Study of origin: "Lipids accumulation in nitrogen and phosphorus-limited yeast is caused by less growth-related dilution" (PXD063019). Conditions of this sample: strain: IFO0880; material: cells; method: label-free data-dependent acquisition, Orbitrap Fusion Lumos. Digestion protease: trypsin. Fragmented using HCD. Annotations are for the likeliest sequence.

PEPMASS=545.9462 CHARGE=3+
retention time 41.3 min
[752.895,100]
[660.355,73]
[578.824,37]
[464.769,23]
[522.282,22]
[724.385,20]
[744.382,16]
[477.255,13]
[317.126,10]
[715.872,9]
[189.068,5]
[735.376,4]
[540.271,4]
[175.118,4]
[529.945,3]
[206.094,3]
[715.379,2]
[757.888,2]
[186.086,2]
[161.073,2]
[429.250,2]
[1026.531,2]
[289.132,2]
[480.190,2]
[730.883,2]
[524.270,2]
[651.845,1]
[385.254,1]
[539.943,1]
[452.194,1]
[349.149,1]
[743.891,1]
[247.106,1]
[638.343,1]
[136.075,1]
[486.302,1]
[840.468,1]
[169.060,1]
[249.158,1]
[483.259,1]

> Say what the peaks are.
y_1 +R (175.118); y_3 +PI (385.254); y_4 +T (486.302); y_7++ +TNR (429.250); y_8++ +A (464.769); y_9++ +D (522.282); y_10++ +L (578.824); y_11++ +Y (660.355); y_12++ +Q (724.385); y_12+++ (483.259); y_13++ +G (752.895); b_2 +MG (189.068); b_3 +Q (317.126); b_4 +Y (480.190); y_7-NH3 (840.468); y_9-NH3 (1026.531); y_11-NH3++ (651.845); y_12-H2O++ (715.379); y_12-NH3++ (715.872); y_13-H2O++ (743.891); y_13-NH3++ (744.382); a_2 (161.073); a_3 (289.132); a_4 (452.194); parent-H2O+++ (539.943); parent-NH3+++ (540.271); internal GQ (186.086); internal GQY (349.149); imm(Y) (136.075)

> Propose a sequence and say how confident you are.
MGQYLDATNRTPIR (firm, 99%)